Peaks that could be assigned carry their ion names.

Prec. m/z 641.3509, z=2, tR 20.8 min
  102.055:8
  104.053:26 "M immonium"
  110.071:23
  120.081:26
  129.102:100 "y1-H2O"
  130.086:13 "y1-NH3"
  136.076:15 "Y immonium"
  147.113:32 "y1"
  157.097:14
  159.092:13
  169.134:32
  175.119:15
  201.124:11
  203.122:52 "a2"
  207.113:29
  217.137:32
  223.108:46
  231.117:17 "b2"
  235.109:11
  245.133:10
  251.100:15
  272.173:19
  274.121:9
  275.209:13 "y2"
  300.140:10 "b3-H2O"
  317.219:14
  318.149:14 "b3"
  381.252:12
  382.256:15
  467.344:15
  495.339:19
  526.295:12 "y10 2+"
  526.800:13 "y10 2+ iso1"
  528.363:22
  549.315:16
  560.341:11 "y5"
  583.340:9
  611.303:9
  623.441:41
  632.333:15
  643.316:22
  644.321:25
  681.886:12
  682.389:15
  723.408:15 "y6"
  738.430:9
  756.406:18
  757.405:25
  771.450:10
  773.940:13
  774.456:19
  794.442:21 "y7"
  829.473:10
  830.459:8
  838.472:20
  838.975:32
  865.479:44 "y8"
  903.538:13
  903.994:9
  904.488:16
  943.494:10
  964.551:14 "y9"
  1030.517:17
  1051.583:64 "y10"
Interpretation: MVSVAAYGLDKK (0.99)
Chemical formula: C57H96N14O17S; Mass error: +5.8 ppm; Explained intensity: 38%; Backbone bonds with an ion: 8 of 11; From protein: Diphthamide synthase domain-containing protein (MMP0343, Q6M0C8); Species: Methanococcus maripaludis; Order taken from the database: M1-V2, G8-D10

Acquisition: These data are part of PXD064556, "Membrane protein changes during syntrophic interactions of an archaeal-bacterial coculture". The study covers Nitratidesulfovibrio vulgaris str. Hildenborough and Methanococcus maripaludis S2. The digestion used trypsin. Peptides were fragmented with HCD and the spectra were recorded on Orbitrap Exploris 480.